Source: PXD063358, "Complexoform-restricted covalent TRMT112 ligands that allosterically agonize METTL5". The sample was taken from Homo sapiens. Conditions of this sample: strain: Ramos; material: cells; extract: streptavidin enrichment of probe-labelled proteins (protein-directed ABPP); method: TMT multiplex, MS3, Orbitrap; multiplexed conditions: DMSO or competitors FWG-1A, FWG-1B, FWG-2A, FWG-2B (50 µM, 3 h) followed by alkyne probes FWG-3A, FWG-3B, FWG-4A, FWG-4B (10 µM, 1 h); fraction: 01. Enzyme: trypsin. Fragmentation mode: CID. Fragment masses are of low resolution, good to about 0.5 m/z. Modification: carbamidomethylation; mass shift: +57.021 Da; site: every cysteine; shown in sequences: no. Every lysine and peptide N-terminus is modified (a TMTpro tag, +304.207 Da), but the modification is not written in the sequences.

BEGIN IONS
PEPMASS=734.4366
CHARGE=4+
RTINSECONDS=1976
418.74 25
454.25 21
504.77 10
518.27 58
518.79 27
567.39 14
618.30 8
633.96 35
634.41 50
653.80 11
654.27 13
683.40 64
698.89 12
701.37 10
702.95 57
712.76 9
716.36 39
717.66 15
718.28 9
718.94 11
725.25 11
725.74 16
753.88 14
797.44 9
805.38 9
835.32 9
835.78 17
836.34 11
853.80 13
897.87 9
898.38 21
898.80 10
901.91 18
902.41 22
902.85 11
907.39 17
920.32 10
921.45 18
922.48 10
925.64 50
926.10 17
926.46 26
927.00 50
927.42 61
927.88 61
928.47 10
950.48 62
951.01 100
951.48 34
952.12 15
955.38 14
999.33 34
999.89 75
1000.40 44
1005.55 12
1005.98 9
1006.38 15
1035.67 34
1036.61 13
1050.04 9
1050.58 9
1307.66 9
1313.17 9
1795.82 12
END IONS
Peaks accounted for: b2++ (418.74), b3++ (454.25), b4++ (518.27), y9++ (618.30), y16+++ (634.41), y10++ (654.27), y11++ (718.28), y12++ (753.88), y13++ (797.44), y4 (805.38), y14++ (853.80), y15++ (902.41), y16++ (951.01), y17-H2O++ (1005.55), b4 (1035.67), b4 13C (1036.61), y18++ (1050.04)
Shortlist:
* KVAQPPLSAQATGSGQPTRK (prob. 0.99)
Monoisotopic mass: 2933.7232 Da; Matched intensity: 27%; Bonds covered: 11 of 19; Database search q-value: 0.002; Taxon: Homo sapiens; Precursor neutral mass: 2933.717 Da